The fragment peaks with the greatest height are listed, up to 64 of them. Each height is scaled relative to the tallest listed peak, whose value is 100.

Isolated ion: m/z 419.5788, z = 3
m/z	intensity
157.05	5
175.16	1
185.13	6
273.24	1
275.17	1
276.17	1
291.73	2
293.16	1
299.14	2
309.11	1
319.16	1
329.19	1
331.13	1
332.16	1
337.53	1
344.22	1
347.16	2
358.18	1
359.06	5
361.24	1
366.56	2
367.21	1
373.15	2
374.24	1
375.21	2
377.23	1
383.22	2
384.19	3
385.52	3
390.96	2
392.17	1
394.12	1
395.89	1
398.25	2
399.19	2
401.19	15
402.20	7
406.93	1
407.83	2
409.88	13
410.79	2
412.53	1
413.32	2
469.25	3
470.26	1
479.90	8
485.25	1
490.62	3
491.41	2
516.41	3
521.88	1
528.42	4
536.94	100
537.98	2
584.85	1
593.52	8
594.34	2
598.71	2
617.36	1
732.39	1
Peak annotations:
157.05,a2
185.13,b2
479.90,y8(2+)
536.94,y9(2+)
593.52,y10(2+)
Best match: ALNLIDNDLKK (99%)
Mods: none
Mass error: +0.8 ppm
Share of listed intensity explained: 50%
Bond coverage: 3 of 10
Order not fixed by the main ion series: L4-K11

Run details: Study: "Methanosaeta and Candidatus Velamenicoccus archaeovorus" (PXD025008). Recorded for this sample: run type: fraction series; organism: Methanosaeta and Candidatus Velamenicoccus archaeovorus (enrichment culture); material: cells; medium: methanogenic medium with limonene as carbon source; fraction: gel slice 02. The digest was prepared with trypsin. Fragment spectra were generated by CID and measured on LTQ Orbitrap Velos. Fragment tolerance: 0.5 m/z.